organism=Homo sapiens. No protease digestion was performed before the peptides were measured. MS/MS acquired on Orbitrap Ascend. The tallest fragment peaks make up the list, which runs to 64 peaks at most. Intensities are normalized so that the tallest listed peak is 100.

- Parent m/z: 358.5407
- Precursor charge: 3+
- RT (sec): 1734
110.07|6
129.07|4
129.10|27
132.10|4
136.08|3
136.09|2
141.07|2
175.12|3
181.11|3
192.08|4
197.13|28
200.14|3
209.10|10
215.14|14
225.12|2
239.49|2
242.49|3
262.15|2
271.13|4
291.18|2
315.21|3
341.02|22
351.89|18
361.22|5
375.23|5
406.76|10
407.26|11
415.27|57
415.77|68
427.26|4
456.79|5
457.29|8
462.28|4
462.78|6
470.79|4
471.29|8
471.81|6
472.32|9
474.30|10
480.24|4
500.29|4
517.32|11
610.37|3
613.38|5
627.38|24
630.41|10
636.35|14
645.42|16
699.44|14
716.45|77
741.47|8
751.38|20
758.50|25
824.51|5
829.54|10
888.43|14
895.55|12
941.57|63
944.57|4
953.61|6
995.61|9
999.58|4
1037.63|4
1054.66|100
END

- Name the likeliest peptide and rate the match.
    DELAKRVSR - near certain, 99%

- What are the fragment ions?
  175.12 y1 | 239.49 y6+++ | 262.15 y2 | 361.22 y3 | 406.76 y7-NH3++ | 415.27 y7++ | 470.79 y8-H2O++ | 500.29 y4-NH3 | 517.32 y4 | 645.42 y5 | 716.45 y6 | 829.54 y7